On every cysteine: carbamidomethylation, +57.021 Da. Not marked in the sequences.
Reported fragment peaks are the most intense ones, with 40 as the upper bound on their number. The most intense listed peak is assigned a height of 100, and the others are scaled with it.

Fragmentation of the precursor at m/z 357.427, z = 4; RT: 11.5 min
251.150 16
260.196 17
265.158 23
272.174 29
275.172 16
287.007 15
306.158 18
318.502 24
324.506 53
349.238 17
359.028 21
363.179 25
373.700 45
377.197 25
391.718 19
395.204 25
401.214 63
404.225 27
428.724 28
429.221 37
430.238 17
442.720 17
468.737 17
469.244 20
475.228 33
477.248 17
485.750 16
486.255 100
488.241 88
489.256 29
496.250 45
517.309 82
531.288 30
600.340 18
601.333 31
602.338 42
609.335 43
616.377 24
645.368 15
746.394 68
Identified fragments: y3 at 401.21, y8^2+ at 475.23
Sequence: YWKPEHGQPER - 60% / something else - 40%
Probable second peptide in the scan: VPQHLTYGR (3+), giving y3 at 395.20, y4 at 496.25, y5 at 609.34, y6 at 746.39

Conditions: The analysed material came from Myxococcus xanthus. Cells with biotin 100 µM and cephalexin 35 µg/ml for 4 h; RIPA lysis, streptavidin bead enrichment, on-bead trypsin digest, C18 desalting; nanoLC C18 40 min gradient, Orbitrap Exploris 480, data-dependent acquisition. Sample conditions: material: cells; treatment: biotin 100 µM and cephalexin 35 µg/ml; time: 4 h; medium: 1% CTT liquid medium; extract: streptavidin enrichment of biotinylated proteins, on-bead tryptic digest. Enzyme used for proteolysis: trypsin. Tandem mass spectra were obtained on Orbitrap Exploris 480 by means of HCD fragmentation.